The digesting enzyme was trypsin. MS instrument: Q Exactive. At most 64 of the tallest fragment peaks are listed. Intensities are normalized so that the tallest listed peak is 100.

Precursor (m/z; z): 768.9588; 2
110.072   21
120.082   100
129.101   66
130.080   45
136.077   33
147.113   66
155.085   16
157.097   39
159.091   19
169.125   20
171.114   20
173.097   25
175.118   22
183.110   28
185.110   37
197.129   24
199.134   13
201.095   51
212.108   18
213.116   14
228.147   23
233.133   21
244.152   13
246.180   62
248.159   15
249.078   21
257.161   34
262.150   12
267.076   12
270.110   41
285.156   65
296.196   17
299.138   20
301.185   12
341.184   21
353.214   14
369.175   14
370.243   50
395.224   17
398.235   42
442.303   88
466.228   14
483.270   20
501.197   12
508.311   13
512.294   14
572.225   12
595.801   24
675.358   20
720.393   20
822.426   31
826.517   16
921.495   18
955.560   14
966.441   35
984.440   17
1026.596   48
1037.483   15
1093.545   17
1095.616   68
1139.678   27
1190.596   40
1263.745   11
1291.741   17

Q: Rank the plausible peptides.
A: IGGGLIAELRDPVVK, probability 0.99

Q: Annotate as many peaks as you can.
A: 442.303 y4, 1095.616 b11, 147.113 y1, 129.101 y1-H2O, 285.156 b4, 246.180 y2, 1026.596 y9, 257.161 a4, 1139.678 y10, 171.114 b2, 1291.741 b13, 296.196 int PVV, 826.517 y7, 955.560 y8, 1263.745 a13

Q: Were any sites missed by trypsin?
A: The count is 1, after R10.